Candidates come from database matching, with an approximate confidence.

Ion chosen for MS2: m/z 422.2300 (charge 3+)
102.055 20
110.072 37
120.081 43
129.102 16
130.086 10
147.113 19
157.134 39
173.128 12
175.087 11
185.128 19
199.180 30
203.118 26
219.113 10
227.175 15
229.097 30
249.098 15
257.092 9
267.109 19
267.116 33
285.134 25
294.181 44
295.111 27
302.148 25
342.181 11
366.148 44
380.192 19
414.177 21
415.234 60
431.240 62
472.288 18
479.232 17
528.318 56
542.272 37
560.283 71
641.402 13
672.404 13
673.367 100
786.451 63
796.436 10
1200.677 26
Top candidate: M[Oxidation]FAILLEHFK (99%)
Mods: oxidation on M1
Molecular formula: C61H93N13O14S
Calculated monoisotopic mass: 1263.6686 Da
Mass error: -0.3 ppm
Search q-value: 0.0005
Stretches of unproven order: M1-F2
Peak identities: 102.055 is immonium E, 110.072 is immonium H, 120.081 is immonium F, 129.102 is y1-H2O, 130.086 is y1-NH3, 147.113 is y1, 157.134 is int(AI-CO), 185.128 is int(AI), 199.180 is int(IL-CO), 219.113 is int(FA), 227.175 is int(IL), 249.098 is int(EH-H2O), 267.109 is int(EH), 267.116 is a2, 285.134 is int(HF), 294.181 is y2, 295.111 is b2, 302.148 is b3-CH4SO, 366.148 is b3, 380.192 is int(LEH), 414.177 is int(EHF), 415.234 is b4-CH4SO, 431.240 is y3, 479.232 is b4, 528.318 is b5-CH4SO, 542.272 is y4-H2O, 560.283 is y4, 641.402 is b6-CH4SO, 673.367 is y5, 786.451 is y6

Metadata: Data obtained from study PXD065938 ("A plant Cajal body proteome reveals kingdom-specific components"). Sample: Nicotiana benthamiana. Sample details: material: leaf; extract: streptavidin-enriched biotinylated proteins; treatment: biotin labelling; method: Q Exactive HF, top7; pooled peak list. Cleavage enzyme: trypsin. Fragment peaks have been charge-reduced to 1+ wherever their charge could be determined.